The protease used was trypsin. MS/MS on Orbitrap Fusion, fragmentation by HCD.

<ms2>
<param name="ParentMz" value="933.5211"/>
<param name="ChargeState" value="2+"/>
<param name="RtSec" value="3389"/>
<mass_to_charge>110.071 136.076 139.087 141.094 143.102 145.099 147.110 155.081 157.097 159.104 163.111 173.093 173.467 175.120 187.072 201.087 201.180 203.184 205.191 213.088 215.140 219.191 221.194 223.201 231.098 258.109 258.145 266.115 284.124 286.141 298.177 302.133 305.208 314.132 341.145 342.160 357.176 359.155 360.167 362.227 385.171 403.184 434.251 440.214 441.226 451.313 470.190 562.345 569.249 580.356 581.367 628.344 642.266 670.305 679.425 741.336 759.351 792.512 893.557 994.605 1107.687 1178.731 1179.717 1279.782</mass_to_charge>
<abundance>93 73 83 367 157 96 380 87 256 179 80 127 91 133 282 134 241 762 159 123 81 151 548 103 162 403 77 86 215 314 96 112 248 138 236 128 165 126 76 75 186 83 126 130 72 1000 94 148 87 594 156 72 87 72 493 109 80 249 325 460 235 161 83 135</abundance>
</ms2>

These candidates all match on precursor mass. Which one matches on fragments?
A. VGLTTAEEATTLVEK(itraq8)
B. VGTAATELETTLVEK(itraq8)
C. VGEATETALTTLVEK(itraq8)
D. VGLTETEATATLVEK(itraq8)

C = VGEATETALTTLVEK(itraq8). Matched b and y fragment ions: 7 for A, 8 for B, 13 for C and 6 for D.

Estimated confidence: 99%
Peaks accounted for:
| m/z | ion |
|---|---|
| 139.087 | b2-18 |
| 155.081 | int AT-18 |
| 157.097 | b2 |
| 173.093 | int AT |
| 187.072 | int GE |
| 201.087 | int EA |
| 213.088 | int TE-18 |
| 215.140 | int LT |
| 231.098 | int TE |
| 258.109 | int GEA |
| 258.145 | a3 |
| 284.124 | int EAT-18 |
| 286.141 | b3 |
| 302.133 | int EAT |
| 357.176 | b4 |
| 359.155 | int GEAT |
| 403.184 | int ATET |
| 440.214 | b5-18 |
| 451.313 | y1 |
| 562.345 | y2-18 |
| 569.249 | b6-18 |
| 580.356 | y2 |
| 670.305 | b7-18 |
| 679.425 | y3 |
| 741.336 | b8-18 |
| 759.351 | b8 |
| 792.512 | y4 |
| 893.557 | y5 |
| 994.605 | y6 |
| 1107.687 | y7 |
| 1178.731 | y8 |
| 1279.782 | y9 |